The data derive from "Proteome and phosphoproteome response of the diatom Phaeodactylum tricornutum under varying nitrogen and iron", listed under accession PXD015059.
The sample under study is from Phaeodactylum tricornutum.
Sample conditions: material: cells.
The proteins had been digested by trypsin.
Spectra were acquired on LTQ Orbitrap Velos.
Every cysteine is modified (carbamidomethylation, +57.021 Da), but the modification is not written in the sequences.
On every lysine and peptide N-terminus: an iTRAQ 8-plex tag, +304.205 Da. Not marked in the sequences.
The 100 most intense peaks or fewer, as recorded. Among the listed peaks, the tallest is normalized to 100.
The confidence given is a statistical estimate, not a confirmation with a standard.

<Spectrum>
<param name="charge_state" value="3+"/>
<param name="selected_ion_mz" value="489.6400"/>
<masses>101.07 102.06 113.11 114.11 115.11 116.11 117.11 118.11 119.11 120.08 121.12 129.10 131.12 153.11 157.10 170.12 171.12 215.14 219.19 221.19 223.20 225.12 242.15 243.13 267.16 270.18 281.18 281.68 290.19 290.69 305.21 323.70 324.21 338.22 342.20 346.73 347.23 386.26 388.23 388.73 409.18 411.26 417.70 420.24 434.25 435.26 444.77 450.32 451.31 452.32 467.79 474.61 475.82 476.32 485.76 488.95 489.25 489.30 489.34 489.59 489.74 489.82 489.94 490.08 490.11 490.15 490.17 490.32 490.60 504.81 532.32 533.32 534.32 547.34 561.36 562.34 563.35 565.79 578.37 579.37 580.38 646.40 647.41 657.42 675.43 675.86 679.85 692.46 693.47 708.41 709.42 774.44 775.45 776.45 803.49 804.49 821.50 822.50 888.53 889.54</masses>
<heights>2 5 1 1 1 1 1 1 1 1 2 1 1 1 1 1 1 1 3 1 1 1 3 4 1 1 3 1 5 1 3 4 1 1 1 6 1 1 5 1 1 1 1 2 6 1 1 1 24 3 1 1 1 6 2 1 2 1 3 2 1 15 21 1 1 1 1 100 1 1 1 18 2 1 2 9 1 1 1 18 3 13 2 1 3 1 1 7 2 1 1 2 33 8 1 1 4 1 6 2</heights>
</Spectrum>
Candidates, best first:
- EVLELQK, probability 99%
Molecular formula: C52[13C]14H115N15[15N]2O19 | Monoisotopic mass: 1465.8966 Da | Share of listed intensity explained: 51% | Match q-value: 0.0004 | Protein: TPR-like protein (PTTT1_LOCUS27119, A0A8J9SXT9) | Taxon: Phaeodactylum tricornutum | Order taken from the database: none
Interpreted peaks:
101.07 → immonium Q
102.06 → immonium E
113.11 → tag reporter
114.11 → tag reporter
115.11 → tag reporter
116.11 → tag reporter
117.11 → tag reporter
118.11 → tag reporter
119.11 → tag reporter
121.12 → tag reporter
215.14 → int. LE-CO
225.12 → int. LE-H2O
242.15 → int. LQ
243.13 → int. LE
281.68 → y2-NH3^2+
290.19 → y2^2+
290.69 → y2^2+ iso1
305.21 → tag ion
338.22 → y3-NH3^2+
342.20 → int. VLE
346.73 → y3^2+
347.23 → y3^2+ iso1
411.26 → y4^2+
434.25 → b1
435.26 → b1 iso1
451.31 → y1
452.32 → y1 iso1
467.79 → y5^2+
533.32 → b2
534.32 → b2 iso1
561.36 → y2-H2O
562.34 → y2-NH3
563.35 → y2-NH3 iso1
579.37 → y2
580.38 → y2 iso1
646.40 → b3
647.41 → b3 iso1
675.43 → y3-NH3
692.46 → y3
693.47 → y3 iso1
775.45 → b4
776.45 → b4 iso1
803.49 → y4-H2O
804.49 → y4-H2O iso1
821.50 → y4
822.50 → y4 iso1
888.53 → b5
889.54 → b5 iso1